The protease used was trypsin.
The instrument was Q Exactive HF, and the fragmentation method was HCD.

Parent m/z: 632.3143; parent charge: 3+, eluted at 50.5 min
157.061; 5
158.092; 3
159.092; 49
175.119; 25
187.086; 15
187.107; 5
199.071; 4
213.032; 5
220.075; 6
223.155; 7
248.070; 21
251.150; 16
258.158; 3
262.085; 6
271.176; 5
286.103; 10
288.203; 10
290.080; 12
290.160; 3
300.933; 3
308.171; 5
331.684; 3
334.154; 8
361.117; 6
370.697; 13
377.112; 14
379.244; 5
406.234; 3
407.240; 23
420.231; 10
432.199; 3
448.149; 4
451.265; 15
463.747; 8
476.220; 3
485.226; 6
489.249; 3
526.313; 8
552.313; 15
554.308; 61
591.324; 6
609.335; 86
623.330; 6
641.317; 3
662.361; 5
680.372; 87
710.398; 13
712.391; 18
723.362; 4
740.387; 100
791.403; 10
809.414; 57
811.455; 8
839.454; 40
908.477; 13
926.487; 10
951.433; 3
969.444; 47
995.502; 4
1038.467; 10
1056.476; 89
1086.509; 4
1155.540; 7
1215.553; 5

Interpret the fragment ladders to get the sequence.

The precursor at m/z 632.3143, charge 3+, has a neutral mass of 1893.921 Da.

Reading the y ions from the C-terminus, with water plus a proton (19.018) as the start:
y1 175.119: +156.101 = R
y2 288.203: +113.084 = L/I
y3 451.265: +163.062 = Y
y4 552.313: +101.048 = T
y5 609.335: +57.022 = G
y6 680.372: +71.037 = A
y7 809.414: +129.042 = E
y8 969.444: +160.030 = C(+57.02)
y9 1056.476: +87.032 = S
y10 1155.540: +99.064 = V
Final y -> MH+: 739.39 = a stretch of undetermined residues

b ladder, starting at 1.007 for a proton, read from the N-terminus:
b2 251.150: +250.143 = possibly H + L/I
b3 308.171: +57.021 = G
b4 407.240: +99.069 = V
b5 554.308: +147.068 = F
b6 740.387: +186.079 = W
b7 839.454: +99.067 = V
b8 926.487: +87.033 = S
b9 1086.509: +160.022 = C(+57.02)
b10 1215.553: +129.044 = E

That gives (250.143 Da)GVFWVSC[Carbamidomethyl]EAGTYLR; these steps do not settle the rest. Any L could be I.

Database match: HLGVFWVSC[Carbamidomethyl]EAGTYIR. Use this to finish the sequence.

The gap of 250.143 is HL, calculated 250.143.
Its calculated mass is 1893.920 Da, and the precursor gives 1893.921.

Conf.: confident, 99%
Annotation:
  158.092 y1-NH3
  159.092 W immonium
  175.119 y1
  187.107 int(VS)
  220.075 int(SC[Carbamidomethyl]-CO)
  223.155 a2
  248.070 int(SC[Carbamidomethyl])
  251.150 b2
  262.085 int(C[Carbamidomethyl]E-CO)
  271.176 y2-NH3
  288.203 y2
  290.080 int(C[Carbamidomethyl]E)
  290.160 b3-H2O
  308.171 b3
  331.684 y6-H2O++
  334.154 int(FW)
  361.117 int(C[Carbamidomethyl]EA)
  370.697 b6++
  377.112 int(SC[Carbamidomethyl]E)
  379.244 a4
  407.240 b4
  420.231 b7++
  448.149 int(SC[Carbamidomethyl]EA)
  451.265 y3
  463.747 b8++
  476.220 y8-H2O++
  485.226 y8++
  526.313 a5
  552.313 y4
  554.308 b5
  591.324 y5-H2O
  609.335 y5
  662.361 y6-H2O
  680.372 y6
  712.391 a6
  740.387 b6
  791.403 y7-H2O
  809.414 y7
  811.455 a7
  839.454 b7
  908.477 b8-H2O
  926.487 b8
  951.433 y8-H2O
  969.444 y8
  1038.467 y9-H2O
  1056.476 y9
  1086.509 b9
  1155.540 y10
  1215.553 b10